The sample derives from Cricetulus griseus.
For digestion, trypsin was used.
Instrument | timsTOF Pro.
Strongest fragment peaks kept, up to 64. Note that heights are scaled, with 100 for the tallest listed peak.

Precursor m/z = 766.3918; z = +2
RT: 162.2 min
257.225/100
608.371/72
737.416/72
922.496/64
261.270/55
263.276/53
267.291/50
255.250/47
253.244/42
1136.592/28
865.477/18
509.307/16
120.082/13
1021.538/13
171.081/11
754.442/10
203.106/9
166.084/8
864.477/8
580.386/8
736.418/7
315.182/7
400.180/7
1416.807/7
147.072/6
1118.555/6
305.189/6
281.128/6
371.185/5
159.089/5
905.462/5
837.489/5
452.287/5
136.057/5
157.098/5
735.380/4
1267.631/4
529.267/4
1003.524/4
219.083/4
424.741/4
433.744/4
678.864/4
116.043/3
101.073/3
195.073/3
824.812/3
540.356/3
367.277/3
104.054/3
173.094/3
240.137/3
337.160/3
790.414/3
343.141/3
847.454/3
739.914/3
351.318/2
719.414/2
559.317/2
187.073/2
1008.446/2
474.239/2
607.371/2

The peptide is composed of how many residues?
Residues: 11.

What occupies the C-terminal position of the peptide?
The residue is phenylalanine (F).

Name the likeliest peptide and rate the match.
[TMTpro]-FGVEQGVDMVF
ID confidence: very strong

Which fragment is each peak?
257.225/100 [n/a]
608.371/72 [b3]
737.416/72 [b4]
922.496/64 [b6]
261.270/55 [n/a]
263.276/53 [n/a]
267.291/50 [n/a]
255.250/47 [n/a]
253.244/42 [n/a]
1136.592/28 [b8]
865.477/18 [b5]
509.307/16 [b2]
120.082/13 [imm(F)]
1021.538/13 [n/a]
171.081/11 [n/a]
754.442/10 [n/a]
203.106/9 [n/a]
166.084/8 [y1]
864.477/8 [n/a]
580.386/8 [a3]
736.418/7 [n/a]
315.182/7 [n/a]
400.180/7 [QGVD internal]
1416.807/7 [n/a]
147.072/6 [n/a]
1118.555/6 [n/a]
305.189/6 [n/a]
281.128/6 [n/a]
371.185/5 [n/a]
159.089/5 [n/a]
905.462/5 [b6-NH3]
837.489/5 [n/a]
452.287/5 [b1]
136.057/5 [n/a]
157.098/5 [n/a]
735.380/4 [n/a]
1267.631/4 [b9]
529.267/4 [n/a]
1003.524/4 [n/a]
219.083/4 [n/a]
424.741/4 [n/a]
433.744/4 [n/a]
678.864/4 [n/a]
116.043/3 [n/a]
101.073/3 [n/a]
195.073/3 [n/a]
824.812/3 [n/a]
540.356/3 [n/a]
367.277/3 [n/a]
104.054/3 [imm(M)]
173.094/3 [n/a]
240.137/3 [n/a]
337.160/3 [n/a]
790.414/3 [n/a]
343.141/3 [n/a]
847.454/3 [b5-H2O]
739.914/3 [n/a]
351.318/2 [n/a]
719.414/2 [b4-H2O]
559.317/2 [n/a]
187.073/2 [n/a]
1008.446/2 [n/a]
474.239/2 [n/a]
607.371/2 [n/a]

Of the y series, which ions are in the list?
y1.

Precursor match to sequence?
The m/z should be 766.3929 in theory, so the error is -1.5 ppm.